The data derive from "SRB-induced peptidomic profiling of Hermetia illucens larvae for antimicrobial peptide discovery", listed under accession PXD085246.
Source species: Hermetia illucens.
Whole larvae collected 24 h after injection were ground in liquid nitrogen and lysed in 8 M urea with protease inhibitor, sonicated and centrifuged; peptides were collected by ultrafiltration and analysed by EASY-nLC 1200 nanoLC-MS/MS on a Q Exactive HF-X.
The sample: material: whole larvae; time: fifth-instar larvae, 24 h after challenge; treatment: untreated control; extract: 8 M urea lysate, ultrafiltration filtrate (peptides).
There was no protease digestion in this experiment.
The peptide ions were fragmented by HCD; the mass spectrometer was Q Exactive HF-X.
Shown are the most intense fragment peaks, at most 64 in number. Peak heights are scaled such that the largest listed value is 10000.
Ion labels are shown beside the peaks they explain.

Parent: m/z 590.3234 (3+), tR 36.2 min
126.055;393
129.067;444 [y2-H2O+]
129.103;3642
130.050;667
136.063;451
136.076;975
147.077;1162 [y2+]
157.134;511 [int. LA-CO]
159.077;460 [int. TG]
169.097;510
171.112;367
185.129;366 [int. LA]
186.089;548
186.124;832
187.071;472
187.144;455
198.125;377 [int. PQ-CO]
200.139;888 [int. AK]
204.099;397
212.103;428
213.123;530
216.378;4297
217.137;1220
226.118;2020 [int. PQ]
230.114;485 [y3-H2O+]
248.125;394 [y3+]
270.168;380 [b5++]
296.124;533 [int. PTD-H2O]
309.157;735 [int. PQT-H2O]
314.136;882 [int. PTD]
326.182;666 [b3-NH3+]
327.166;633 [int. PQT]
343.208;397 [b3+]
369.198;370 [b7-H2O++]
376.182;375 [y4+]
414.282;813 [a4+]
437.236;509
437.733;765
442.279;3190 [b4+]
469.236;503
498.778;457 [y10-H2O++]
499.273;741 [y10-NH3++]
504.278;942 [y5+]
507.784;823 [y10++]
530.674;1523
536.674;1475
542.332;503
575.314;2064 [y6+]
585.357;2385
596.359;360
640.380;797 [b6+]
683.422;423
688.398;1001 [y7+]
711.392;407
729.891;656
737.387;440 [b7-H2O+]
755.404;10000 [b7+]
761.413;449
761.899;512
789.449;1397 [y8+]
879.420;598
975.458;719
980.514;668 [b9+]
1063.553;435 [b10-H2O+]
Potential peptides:
  SRVVPTDPQTLAKQTGA, 99%
Modified residues: none | Chemical formula: C75H129N23O26 | Theoretical neutral mass: 1767.9479 Da | Error: +0.3 ppm | Intensity explained: 56% | Bond coverage: 12 of 16 | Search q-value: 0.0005 | Protein: Chitin-binding type-2 domain-containing protein (HERILL_LOCUS15742, A0A7R8V5W8) | Species: Hermetia illucens | Observed mass: 1767.948 Da | Order not shown by the fragments: S1-V3, P8-Q9, G16-A17